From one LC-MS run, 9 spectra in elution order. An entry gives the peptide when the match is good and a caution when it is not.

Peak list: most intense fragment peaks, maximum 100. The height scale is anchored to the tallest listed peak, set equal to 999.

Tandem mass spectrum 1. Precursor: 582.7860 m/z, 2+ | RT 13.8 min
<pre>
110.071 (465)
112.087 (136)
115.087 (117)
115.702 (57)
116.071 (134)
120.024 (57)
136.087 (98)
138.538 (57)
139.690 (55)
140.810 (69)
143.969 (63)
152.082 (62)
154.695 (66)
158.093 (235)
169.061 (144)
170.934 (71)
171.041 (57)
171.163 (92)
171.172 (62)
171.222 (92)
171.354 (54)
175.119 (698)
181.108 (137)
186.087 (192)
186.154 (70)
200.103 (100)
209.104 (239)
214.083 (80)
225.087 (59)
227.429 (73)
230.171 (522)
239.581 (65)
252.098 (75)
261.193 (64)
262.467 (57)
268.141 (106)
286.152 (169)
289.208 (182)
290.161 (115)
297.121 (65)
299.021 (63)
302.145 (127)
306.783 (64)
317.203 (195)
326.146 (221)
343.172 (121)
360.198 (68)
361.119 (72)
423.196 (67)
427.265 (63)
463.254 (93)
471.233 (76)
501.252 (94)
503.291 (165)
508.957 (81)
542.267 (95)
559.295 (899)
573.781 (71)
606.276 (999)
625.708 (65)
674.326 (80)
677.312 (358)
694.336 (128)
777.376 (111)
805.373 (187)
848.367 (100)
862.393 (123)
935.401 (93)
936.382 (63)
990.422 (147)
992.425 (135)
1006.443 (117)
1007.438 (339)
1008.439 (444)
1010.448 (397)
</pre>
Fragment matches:
- 606.276: b3
- 559.295: y5
- 175.119: y1
- 230.171: tag ion
- 677.312: b4
- 158.093: y1-NH3
- 317.203: b1
- 186.087: internal QG
- 805.373: b5
- 289.208: a1
- 286.152: y2-NH3
- 112.087: R-NH3 immonium
- 862.393: b6
- 343.172: y3-NH3
- 777.376: a5
- 848.367: y7
- 200.103: internal AQ
- 542.267: y5-NH3
- 463.254: a2
- 674.326: y6
- 471.233: y4-NH3
- 361.119: internal C[+71.0371]DA
- 573.781: prec-H2O²⁺
- 360.198: y3
Proposed sequence: [+229.1629]-SC[+71.0371]DAQGQR, probability 0.90
Species: Homo sapiens

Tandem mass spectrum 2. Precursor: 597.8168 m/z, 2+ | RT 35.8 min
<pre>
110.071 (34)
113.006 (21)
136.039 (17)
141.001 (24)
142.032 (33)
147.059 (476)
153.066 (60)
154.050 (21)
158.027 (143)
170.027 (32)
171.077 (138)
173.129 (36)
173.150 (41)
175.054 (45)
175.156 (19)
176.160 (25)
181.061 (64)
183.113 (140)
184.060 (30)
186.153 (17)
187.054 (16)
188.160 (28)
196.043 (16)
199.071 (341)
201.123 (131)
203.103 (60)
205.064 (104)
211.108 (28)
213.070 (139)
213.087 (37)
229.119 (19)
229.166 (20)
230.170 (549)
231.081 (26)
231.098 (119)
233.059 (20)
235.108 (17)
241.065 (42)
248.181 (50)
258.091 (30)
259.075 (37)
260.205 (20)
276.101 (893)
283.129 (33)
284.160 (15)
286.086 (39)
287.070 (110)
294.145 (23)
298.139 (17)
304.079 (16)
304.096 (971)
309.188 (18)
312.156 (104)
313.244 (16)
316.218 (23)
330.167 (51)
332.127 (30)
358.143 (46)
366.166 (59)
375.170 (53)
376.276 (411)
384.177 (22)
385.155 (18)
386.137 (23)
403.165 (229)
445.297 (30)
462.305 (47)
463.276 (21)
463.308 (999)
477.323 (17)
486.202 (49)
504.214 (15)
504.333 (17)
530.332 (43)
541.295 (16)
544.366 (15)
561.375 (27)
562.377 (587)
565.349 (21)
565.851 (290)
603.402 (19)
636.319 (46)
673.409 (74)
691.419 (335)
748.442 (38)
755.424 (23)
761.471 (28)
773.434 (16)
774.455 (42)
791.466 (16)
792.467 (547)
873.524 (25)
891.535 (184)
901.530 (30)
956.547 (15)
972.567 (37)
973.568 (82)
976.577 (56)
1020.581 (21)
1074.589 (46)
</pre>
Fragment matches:
- 463.308: y2
- 304.096: b2
- 276.101: a2
- 562.377: y3
- 230.170: tag ion
- 792.467: y5
- 147.059: a1
- 376.276: y1
- 691.419: y4
- 403.165: b3
- 891.535: y6
- 183.113: internal VT-H2O
- 201.123: internal VT
- 231.098: internal TE
- 312.156: internal EVT-H2O
- 673.409: y4-H2O
- 203.103: internal TE-CO
- 375.170: a3
- 330.167: internal EVT
- 486.202: b4-H2O
- 774.455: y5-H2O
- 286.086: b2-H2O
- 213.087: internal TE-H2O
- 173.129: internal VT-CO
- 445.297: y2-H2O
- 211.108: internal EV-H2O
- 873.524: y6-H2O
- 1020.581: y7
- 229.119: internal EV
- 385.155: b3-H2O
- 504.214: b4
- 544.366: y3-H2O
Proposed sequence: C[+71.0371]EVTEVSK[+229.1629], probability 0.90
Species: Homo sapiens

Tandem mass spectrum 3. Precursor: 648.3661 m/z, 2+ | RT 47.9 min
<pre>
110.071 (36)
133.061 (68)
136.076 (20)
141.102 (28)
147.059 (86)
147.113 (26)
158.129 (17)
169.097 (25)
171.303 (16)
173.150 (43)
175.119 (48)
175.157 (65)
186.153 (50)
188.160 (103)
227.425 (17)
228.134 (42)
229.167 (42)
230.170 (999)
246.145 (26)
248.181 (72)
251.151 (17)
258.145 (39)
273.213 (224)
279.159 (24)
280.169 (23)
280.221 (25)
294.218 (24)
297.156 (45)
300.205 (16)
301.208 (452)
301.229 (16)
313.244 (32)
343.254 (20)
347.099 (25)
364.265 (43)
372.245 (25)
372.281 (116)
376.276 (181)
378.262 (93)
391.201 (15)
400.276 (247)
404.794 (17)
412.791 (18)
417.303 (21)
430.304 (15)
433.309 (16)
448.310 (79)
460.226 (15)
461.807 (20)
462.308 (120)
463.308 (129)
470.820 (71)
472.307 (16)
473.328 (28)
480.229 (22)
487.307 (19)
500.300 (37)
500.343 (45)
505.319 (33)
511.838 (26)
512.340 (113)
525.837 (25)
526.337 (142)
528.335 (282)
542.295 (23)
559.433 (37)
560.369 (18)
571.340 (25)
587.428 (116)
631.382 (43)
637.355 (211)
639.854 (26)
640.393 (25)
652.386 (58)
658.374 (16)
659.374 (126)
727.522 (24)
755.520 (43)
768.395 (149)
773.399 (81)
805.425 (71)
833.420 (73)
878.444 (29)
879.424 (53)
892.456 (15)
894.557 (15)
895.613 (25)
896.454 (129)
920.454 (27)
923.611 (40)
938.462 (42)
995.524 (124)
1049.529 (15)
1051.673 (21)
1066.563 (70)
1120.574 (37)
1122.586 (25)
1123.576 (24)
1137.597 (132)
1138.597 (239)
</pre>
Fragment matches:
- 230.170: tag ion
- 301.208: b1
- 528.335: b3
- 400.276: b2
- 273.213: a1
- 637.355: y3
- 376.276: y1
- 768.395: y4
- 463.308: y2
- 896.454: y5
- 659.374: b4
- 995.524: y6
- 372.281: a2
- 833.420: b5
- 805.425: a5
- 879.424: y5-NH3
- 500.343: a3
- 631.382: a4
- 878.444: y5-H2O
- 920.454: b6
- 639.854: prec-NH3²⁺
- 892.456: a6
Proposed sequence: [+229.1629]-AVQMC[+71.0371]SK[+229.1629], probability 0.90
Species: Homo sapiens

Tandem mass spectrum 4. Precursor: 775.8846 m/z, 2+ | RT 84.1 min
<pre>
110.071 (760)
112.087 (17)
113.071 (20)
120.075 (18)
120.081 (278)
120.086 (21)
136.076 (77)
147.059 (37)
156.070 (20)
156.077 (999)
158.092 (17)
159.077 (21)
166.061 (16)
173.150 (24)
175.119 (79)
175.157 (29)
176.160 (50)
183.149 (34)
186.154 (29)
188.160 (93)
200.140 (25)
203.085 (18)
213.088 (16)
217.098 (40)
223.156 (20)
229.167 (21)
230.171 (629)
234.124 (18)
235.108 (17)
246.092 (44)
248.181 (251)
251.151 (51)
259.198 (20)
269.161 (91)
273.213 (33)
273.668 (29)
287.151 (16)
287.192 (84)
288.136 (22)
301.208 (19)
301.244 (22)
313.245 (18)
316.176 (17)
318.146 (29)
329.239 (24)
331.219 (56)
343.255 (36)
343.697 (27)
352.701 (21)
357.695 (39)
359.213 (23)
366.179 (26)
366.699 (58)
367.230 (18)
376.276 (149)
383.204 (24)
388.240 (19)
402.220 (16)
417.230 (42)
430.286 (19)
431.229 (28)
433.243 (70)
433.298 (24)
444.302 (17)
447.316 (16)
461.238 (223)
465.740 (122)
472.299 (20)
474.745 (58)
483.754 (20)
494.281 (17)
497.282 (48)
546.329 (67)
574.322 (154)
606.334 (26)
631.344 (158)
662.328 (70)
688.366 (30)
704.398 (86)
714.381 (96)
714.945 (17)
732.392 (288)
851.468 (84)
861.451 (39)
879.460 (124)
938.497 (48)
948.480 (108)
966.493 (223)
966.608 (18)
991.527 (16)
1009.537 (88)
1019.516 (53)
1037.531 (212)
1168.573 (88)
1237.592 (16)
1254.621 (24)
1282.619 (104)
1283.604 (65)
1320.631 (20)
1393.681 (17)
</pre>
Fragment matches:
- 156.077: y1
- 110.071: H immonium
- 230.171: tag ion
- 732.392: b5
- 120.081: F immonium
- 461.238: b2
- 966.493: b7
- 1037.531: b8
- 631.344: b4
- 574.322: b3
- 879.460: b6
- 948.480: b7-H2O
- 1282.619: b10
- 714.381: b5-H2O
- 269.161: y2
- 1168.573: b9
- 1009.537: a8
- 704.398: a5
- 287.192: b1
- 851.468: a6
- 433.243: a2
- 546.329: a3
- 1019.516: b8-H2O
- 251.151: y2-H2O
- 938.497: a7
- 246.092: internal MN
- 217.098: internal FS-H2O
- 861.451: b6-H2O
- 366.179: y3-NH3
- 383.204: y3
- 1254.621: a10
- 288.136: internal C[+71.0371]I
- 159.077: internal GT
- 259.198: a1
- 203.085: internal AM
- 235.108: internal FS
Proposed sequence: [+229.1629]-GC[+71.0371]IGTFSAMNLH, probability 0.90

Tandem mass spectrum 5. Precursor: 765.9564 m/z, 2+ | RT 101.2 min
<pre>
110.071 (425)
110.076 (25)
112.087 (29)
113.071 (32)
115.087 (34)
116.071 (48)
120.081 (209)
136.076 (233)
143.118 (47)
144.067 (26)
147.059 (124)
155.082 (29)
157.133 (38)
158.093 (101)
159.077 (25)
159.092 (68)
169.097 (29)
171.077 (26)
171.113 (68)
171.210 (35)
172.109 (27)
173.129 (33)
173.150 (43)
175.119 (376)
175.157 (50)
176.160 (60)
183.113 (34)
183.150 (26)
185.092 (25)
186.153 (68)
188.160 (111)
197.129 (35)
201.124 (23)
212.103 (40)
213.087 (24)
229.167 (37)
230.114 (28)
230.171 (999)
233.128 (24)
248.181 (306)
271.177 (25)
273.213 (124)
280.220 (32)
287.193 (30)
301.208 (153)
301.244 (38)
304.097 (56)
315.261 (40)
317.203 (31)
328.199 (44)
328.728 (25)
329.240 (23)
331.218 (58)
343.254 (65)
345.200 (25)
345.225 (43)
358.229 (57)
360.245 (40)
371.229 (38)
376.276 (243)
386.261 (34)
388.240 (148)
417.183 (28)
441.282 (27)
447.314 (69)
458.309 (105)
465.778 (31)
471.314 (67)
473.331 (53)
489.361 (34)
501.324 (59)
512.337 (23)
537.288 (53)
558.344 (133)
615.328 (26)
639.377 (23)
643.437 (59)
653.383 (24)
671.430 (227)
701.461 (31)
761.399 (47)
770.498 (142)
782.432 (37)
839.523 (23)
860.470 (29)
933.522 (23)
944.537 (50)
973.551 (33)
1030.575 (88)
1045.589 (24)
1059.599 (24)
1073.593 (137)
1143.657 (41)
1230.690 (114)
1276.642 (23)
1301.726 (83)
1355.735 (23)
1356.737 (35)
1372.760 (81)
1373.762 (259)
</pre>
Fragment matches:
- 230.171: tag ion
- 175.119: y1
- 671.430: b5
- 301.208: b1
- 388.240: b2
- 770.498: b6
- 1073.593: b8
- 558.344: b4
- 273.213: a1
- 1230.690: y11
- 458.309: y4
- 158.093: y1-NH3
- 1030.575: y9
- 643.437: a5
- 501.324: b3
- 473.331: a3
- 944.537: b7
- 761.399: y6
- 328.199: y3-NH3
- 345.225: y3
- 1143.657: y10
- 360.245: a2
- 371.229: internal SLGL
- 973.551: y8
- 860.470: y7
- 112.087: R-NH3 immonium
- 417.183: internal C[+71.0371]EI
- 441.282: y4-NH3
- 271.177: y2-NH3
- 1045.589: a8
Proposed sequence: [+229.1629]-ASLGLVC[+71.0371]EIGLR, probability 0.90
Species: Homo sapiens

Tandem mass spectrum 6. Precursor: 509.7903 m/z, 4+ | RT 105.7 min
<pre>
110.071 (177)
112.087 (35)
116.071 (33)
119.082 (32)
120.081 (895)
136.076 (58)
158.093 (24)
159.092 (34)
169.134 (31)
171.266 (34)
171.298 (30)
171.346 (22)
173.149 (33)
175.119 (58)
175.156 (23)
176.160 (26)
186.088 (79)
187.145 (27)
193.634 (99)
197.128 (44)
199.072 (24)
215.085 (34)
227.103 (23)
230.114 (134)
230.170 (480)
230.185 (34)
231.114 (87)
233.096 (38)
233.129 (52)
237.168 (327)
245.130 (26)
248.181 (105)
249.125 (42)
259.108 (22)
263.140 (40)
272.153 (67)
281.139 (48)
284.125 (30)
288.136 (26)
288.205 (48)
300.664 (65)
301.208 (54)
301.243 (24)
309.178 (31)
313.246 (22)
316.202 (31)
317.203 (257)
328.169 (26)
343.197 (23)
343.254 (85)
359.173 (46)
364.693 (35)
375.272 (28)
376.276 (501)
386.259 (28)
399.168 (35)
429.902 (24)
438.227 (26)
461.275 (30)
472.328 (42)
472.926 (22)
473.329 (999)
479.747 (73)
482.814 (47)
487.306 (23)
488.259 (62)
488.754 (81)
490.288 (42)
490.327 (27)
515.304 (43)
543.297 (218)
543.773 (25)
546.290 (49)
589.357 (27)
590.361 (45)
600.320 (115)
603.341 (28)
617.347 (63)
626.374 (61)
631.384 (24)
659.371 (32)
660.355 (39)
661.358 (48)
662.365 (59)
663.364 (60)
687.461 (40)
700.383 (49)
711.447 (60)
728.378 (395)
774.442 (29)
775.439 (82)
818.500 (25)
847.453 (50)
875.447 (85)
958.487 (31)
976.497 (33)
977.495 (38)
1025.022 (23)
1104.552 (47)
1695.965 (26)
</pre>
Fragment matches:
- 473.329: y2
- 120.081: F immonium
- 376.276: y1
- 230.170: tag ion
- 728.378: b5
- 237.168: y2²⁺
- 317.203: b1
- 543.297: b3
- 230.114: internal TQ
- 600.320: b4
- 231.114: internal FT-H2O
- 875.447: b6
- 186.088: internal GQ
- 847.453: a6
- 700.383: a5
- 1104.552: b8
- 515.304: a3
- 249.125: internal FT
- 687.461: y4
- 233.096: internal MT
- 977.495: b7+i
- 215.085: internal MT-H2O
- 976.497: b7
- 958.487: b7-H2O
- 284.125: internal PEG
- 386.259: a2
- 245.130: internal LM
- 818.500: y5
- 158.093: internal GQ-CO
- 227.103: internal PE
- 343.197: internal TQL
Proposed sequence: (+229.16)-SPEGQFTQLMTLPK(+229.16) isolated at M+1, probability 0.99
Elemental formula: C86[13C]8H153N19[15N]2O26S | Bond coverage: 11 of 13 | Species: Homo sapiens

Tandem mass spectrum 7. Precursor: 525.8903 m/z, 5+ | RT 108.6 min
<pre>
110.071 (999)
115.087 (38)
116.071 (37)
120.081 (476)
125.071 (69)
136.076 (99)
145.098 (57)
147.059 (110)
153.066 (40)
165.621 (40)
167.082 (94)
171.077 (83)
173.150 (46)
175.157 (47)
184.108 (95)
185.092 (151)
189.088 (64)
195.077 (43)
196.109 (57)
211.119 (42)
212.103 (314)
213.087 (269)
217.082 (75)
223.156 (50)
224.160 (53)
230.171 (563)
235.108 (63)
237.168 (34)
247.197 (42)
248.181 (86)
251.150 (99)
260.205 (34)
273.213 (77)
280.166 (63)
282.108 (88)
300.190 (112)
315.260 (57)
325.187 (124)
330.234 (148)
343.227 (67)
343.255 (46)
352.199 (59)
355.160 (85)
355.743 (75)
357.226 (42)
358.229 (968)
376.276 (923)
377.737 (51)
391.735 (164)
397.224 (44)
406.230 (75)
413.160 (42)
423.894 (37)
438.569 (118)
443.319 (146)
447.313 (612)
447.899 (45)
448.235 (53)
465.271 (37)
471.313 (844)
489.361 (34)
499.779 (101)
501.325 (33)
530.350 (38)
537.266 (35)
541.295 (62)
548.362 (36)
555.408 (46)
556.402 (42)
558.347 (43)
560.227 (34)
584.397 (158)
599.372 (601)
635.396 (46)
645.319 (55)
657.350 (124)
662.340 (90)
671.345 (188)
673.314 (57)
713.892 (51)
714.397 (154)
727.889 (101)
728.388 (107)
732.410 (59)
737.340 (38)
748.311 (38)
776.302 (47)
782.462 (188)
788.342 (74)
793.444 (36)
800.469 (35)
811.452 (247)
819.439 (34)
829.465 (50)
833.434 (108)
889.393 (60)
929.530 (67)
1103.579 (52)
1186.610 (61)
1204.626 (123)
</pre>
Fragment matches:
- 110.071: H immonium
- 358.229: b1
- 376.276: y1
- 471.313: b2
- 447.313: y2
- 230.171: tag ion
- 120.081: F immonium
- 212.103: internal PN
- 213.087: internal PD
- 671.345: b9²⁺
- 782.462: b5
- 584.397: b3
- 185.092: internal PD-CO
- 330.234: a1
- 443.319: a2
- 325.187: internal LPN
- 1204.626: b8
- 833.434: b12²⁺
- 728.388: b10²⁺+i
- 727.889: b10²⁺
- 251.150: internal HL
- 184.108: internal PN-CO
- 662.340: b9-H2O²⁺
- 171.077: internal ST-H2O
- 929.530: b6
- 189.088: internal ST
- 1186.610: b8-H2O
- 732.410: y5-H2O
- 352.199: internal THL
- 224.160: y2²⁺
- 1103.579: b7
- 829.465: y6-H2O
- 223.156: internal HL-CO
- 635.396: y4
- 413.160: internal C[+71.0371]TH
- 556.402: a3
- 530.350: y3-H2O
- 548.362: y3
- 537.266: internal PNLPD
- 560.227: internal FC[+71.0371]TH
Proposed sequence: [+229.1629]-QLLTD[-18.0106]FC[+71.0371]THLPNLPDSTAK[+229.1629], probability 0.30; alternatively [+229.1629]-QLLT[-18.0106]DFC[+71.0371]THLPNLPDSTAK[+229.1629], probability 0.10

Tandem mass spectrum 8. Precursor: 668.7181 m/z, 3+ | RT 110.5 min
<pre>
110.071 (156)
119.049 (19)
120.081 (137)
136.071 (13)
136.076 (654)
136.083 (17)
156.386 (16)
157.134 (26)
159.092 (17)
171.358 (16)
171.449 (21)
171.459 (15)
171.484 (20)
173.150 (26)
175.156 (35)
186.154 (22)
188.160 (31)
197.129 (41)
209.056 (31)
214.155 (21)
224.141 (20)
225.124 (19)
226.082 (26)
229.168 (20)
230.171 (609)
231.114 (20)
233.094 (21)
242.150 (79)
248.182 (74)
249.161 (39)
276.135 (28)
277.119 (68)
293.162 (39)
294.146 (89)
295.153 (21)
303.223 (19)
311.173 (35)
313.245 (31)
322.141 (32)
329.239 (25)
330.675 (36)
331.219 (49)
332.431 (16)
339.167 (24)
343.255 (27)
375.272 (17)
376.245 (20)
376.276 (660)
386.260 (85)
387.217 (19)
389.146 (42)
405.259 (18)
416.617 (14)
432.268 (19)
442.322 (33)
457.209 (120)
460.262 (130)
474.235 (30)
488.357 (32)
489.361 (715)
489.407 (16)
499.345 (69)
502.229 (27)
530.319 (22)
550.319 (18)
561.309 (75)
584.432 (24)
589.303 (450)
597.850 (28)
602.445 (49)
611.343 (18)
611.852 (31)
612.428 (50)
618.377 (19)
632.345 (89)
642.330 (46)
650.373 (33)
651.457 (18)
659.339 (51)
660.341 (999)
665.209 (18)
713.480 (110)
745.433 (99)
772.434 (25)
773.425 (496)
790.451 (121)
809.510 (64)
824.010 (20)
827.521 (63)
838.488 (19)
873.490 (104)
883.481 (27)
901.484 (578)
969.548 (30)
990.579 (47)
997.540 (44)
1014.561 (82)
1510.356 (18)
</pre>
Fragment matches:
- 660.341: b4
- 489.361: y2
- 376.276: y1
- 136.076: Y immonium
- 230.171: tag ion
- 901.484: b6
- 773.425: b5
- 589.303: b3
- 460.262: b2
- 713.480: y4
- 873.490: a6
- 745.433: a5
- 632.345: a4
- 1014.561: b7
- 242.150: internal LQ
- 561.309: a3
- 827.521: y5
- 602.445: y3
- 331.219: b1
- 990.579: y6
- 642.330: b4-H2O
- 997.540: b7-NH3
- 389.146: internal YNQ(-17.03)
- 197.129: internal Q(-17.03)I-CO
- 502.229: internal LYNQ(-17.03)
- 883.481: b6-H2O
- 226.082: internal NQ(-17.03)
- 584.432: y3-H2O
- 339.167: internal NQ(-17.03)I
- 214.155: internal LQ-CO
- 225.124: internal Q(-17.03)I
- 432.268: a2
- 303.223: a1
Proposed sequence: (+229.16)-TEEALQLYNQ(-17.03)IIK(+229.16), probability 0.40; alternatively (+229.16)-TEEALQLYN(-17.03)QIIK(+229.16), probability 0.35

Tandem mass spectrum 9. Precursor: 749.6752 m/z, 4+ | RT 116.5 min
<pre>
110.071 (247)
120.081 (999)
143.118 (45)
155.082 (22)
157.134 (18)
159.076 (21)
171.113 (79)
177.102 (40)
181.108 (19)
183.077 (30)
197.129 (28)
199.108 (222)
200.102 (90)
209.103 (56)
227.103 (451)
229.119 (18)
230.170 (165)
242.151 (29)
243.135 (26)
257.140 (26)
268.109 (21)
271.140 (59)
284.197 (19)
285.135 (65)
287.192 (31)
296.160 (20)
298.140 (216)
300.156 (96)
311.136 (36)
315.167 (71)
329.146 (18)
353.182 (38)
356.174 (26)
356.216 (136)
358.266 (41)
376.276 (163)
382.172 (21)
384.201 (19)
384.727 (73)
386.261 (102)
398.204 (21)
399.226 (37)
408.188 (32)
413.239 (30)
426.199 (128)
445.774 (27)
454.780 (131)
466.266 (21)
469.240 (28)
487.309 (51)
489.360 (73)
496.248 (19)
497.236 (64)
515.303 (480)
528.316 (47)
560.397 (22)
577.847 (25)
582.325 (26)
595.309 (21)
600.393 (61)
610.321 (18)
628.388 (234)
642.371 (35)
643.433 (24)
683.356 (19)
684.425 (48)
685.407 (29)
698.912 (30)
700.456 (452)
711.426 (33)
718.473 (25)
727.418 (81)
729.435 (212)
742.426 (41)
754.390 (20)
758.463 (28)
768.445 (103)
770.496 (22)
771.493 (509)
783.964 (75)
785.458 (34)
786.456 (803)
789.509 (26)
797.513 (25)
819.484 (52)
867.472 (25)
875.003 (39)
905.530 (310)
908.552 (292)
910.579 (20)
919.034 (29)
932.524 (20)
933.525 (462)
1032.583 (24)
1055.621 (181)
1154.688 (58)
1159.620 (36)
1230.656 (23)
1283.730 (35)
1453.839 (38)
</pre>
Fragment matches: no ion series assigned
Proposed sequence: unidentified

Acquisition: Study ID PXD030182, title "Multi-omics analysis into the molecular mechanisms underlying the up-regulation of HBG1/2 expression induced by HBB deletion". The biological material was derived from Homo sapiens. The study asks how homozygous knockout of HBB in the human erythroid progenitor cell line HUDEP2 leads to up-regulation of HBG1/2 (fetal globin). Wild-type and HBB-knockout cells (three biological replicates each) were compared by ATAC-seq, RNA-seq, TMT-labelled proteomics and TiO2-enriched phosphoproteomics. The sample: strain: HUDEP2; material: cells; mixed conditions: wild type and HBB knockout. Peptides were produced with trypsin as the protease. Mass spectrometer: LTQ Orbitrap. Fragmentation method: HCD.